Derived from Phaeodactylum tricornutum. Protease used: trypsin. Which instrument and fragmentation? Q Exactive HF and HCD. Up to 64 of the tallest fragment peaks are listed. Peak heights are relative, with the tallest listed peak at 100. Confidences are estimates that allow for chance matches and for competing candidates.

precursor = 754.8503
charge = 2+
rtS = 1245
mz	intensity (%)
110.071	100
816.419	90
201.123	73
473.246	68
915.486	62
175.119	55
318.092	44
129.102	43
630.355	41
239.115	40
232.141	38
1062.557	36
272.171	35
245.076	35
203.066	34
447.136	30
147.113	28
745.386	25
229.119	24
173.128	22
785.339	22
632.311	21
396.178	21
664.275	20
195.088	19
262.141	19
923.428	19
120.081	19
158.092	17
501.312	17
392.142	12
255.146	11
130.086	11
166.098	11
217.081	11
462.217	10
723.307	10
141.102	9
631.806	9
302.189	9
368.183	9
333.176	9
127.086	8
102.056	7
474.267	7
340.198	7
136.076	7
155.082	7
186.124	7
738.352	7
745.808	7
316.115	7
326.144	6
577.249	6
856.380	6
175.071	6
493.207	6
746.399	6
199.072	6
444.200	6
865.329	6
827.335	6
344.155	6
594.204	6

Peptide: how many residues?
Residues: 13.

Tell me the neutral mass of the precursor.
Take the m/z, subtract 1.00728, multiply what remains by 2, and you get 1507.686 Da.

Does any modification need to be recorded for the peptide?
None to report.

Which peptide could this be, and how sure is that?
SDDEFVADETKPR
Confidence: confident, 99%

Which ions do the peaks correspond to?
- Imm-E, 102.056
- Imm-F, 120.081
- y1-NH3+, 158.092
- a2+, 175.071
- y1+, 175.119
- b2+, 203.066
- y2-NH3+, 255.146
- y2+, 272.171
- internal-ADE, 316.115
- b3+, 318.092
- internal-DEF, 392.142
- b4+, 447.136
- y4+, 501.312
- b5+, 594.204
- y5+, 630.355
- y6+, 745.386
- y7+, 816.419
- y8+, 915.486
- y9+, 1062.557
Looks chimeric with: HTAGEWYSDEADK [z=2] - y1+ 147.113, b2+ 239.115, y2+ 262.141, y3+ 333.176, y4+ 462.217, y5+ 577.249, y6+ 664.275, y7+ 827.335